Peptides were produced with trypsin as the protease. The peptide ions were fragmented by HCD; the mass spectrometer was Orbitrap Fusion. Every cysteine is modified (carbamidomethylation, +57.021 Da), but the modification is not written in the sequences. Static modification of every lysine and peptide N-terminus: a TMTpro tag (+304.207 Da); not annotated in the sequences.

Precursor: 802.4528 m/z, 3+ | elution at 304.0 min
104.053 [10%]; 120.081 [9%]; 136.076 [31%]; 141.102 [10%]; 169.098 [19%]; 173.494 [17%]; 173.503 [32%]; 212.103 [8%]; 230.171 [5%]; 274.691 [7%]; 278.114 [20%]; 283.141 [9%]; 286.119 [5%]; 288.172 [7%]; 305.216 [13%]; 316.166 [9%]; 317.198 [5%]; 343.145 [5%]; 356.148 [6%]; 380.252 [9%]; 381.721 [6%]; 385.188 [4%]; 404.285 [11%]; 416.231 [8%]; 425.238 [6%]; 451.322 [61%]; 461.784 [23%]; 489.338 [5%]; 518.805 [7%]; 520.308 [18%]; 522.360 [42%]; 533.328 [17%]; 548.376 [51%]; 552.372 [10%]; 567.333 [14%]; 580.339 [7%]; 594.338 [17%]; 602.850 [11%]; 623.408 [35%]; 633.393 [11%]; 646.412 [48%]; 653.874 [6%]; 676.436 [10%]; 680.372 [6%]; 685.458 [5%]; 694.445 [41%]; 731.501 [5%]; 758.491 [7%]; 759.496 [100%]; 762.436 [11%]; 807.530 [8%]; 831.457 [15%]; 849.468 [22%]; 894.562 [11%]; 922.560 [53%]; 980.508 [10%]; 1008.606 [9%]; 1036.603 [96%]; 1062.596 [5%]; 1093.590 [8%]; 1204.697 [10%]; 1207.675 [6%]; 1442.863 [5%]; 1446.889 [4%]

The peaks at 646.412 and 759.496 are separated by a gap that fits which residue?
The gap equals 113.084 and corresponds to leucine or isoleucine (L/I), which has a residue mass of 113.084.

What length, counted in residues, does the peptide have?
Length: 16 residues.

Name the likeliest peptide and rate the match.
VELLYNPAFCSLATAK - 99%

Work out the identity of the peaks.
immonium F (120.081); immonium Y (136.076); int PA-CO (141.102); int PA (169.098); int NP (212.103); int YN (278.114); int NPA (283.141); intact tag (305.216); int PAF (316.166); b1 (404.285); y1 (451.322); y2 (522.360); b2 (533.328); y3 (623.408); b3 (646.412); y4-H2O (676.436); y4 (694.445); a4 (731.501); b4 (759.496); y5 (807.530); y6 (894.562); b5 (922.560); a6 (1008.606); b6 (1036.603); b8 (1204.697)

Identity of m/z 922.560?
The peak at m/z 922.560 is the ion b5, which here means the first 5 residues (VELLY), charge 1+.